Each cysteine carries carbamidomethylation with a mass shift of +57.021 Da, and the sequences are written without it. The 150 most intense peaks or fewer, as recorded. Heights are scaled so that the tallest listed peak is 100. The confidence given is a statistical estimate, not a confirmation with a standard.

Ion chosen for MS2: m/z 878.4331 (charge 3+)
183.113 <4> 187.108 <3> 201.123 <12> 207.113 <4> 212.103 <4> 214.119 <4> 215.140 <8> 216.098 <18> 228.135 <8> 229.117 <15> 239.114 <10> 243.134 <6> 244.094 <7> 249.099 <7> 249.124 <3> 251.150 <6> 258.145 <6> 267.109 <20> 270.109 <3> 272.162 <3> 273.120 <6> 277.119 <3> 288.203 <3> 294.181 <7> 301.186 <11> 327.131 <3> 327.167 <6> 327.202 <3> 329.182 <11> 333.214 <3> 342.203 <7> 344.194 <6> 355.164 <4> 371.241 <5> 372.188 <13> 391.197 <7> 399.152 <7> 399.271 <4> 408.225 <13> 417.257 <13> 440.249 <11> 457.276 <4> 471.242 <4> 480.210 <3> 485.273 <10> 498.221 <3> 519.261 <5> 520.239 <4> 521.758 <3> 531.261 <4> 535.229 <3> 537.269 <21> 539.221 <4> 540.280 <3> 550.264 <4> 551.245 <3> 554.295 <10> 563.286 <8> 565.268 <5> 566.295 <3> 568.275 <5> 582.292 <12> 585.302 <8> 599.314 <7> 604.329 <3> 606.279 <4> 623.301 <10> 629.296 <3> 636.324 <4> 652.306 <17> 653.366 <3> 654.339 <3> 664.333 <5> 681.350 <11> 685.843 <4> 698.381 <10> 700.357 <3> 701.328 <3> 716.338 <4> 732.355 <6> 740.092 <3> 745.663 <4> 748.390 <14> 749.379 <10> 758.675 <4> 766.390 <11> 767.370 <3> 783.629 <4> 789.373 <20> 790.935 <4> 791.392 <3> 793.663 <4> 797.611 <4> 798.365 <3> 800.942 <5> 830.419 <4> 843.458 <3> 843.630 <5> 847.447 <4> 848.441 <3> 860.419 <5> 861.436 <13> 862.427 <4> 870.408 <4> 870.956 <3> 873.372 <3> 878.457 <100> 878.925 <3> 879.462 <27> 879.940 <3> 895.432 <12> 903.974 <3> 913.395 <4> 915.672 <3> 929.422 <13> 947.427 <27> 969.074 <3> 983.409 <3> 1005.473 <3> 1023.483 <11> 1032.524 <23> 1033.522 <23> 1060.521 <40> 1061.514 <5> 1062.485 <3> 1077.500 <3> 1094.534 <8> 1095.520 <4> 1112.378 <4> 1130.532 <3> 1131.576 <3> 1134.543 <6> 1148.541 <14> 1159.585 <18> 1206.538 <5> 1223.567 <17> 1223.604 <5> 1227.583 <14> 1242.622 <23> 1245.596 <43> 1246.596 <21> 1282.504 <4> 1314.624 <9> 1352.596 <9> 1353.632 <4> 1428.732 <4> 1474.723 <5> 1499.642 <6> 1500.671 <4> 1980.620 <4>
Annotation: 333.214: y(3) +SVK, 748.390: y(7), 847.447: y(8) +V, 1033.522: y(10) +GE, 1148.541: y(11) +N(deam), 1245.596: y(12) +P, 623.301: y(12)++, 267.109: b(2) +HE, 539.221: b(5) +SGQ, 652.306: b(6) +I, 789.373: b(7) +H, 947.427: b(9) +TG, 1060.521: b(10) +L, 1159.585: b(11) +V, 830.419: y(8)-NH3, 1130.532: y(11)-H2O, 1227.583: y(12)-H2O, 1131.576: y(22)-H2O++, 249.099: b(2)-H2O, 929.422: b(9)-H2O, 521.758: b(10)-H2O++, 1242.622: b(12)-H2O, 685.843: b(13)-H2O++, 239.114: a(2), 1032.524: a(10), 270.109: int PN(deam)G, 272.162: int TGL, 273.120: int SGQ, 327.167: int TQP, 329.182: int VTQ, 399.152: int PN(deam)GE, 498.221: int PN(deam)GEV, 1246.596: y(12) iso1
Top candidate: HESGQIHTGLVTQPN(deam)GEVSVNDSVK
Est. probability: 0.90
Chemical formula: C110H177N33O42 | Monoisotopic mass: 2632.2729 Da | Precursor error: +1.7 ppm | Bond coverage: 13 of 24 | Species: Schistosoma mansoni | Precursor neutral mass: 2632.277 Da

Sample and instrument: The sample derives from Schistosoma mansoni. Recorded for this sample: material: male head; time: adult, 45 days after mouse infection; sex: male. Digested with trypsin.